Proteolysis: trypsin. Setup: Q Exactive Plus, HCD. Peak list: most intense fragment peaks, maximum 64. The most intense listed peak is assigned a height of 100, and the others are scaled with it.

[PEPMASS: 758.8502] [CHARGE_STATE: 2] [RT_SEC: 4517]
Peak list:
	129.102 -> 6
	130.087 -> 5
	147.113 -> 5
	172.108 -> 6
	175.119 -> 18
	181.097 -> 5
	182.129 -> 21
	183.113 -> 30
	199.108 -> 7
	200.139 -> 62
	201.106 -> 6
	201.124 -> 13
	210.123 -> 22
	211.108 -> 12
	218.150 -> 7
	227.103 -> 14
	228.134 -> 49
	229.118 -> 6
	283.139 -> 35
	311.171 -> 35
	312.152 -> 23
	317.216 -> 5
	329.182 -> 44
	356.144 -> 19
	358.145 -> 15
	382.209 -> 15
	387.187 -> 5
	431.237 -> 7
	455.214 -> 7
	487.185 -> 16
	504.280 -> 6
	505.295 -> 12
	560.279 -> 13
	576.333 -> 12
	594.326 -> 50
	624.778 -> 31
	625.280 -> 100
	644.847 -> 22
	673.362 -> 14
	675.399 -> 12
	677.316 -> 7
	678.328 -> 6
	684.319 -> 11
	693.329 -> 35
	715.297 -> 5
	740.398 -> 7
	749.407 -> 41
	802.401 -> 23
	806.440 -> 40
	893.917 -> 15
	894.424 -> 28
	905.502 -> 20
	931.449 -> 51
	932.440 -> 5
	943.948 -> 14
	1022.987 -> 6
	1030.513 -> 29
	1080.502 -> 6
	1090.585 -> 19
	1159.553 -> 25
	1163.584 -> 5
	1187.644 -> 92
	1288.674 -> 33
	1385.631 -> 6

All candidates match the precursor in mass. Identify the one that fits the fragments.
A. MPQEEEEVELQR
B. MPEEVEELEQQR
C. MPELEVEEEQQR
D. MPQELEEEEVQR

Option B.

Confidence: 0.99
Fragment matches: 175.119: y1, 201.106: a2, 356.144: int PEE, 358.145: b3, 431.237: y3, 455.214: int PEEV, 487.185: b4, 560.279: y4, 673.362: y5, 684.319: y11-H2O 2+, 693.329: y11 2+, 715.297: b6, 802.401: y6, 931.449: y7, 1030.513: y8, 1159.553: y9
Likely also present: QVTPGQVMVASTVAK (2+, m/z 758.41): 147.113: y1, 218.150: y2, 228.134: b2, 317.216: y3, 329.182: b3, 505.295: y5, 576.333: y6, 675.399: y7, 806.440: y8, 1090.585: y11, 1187.644: y12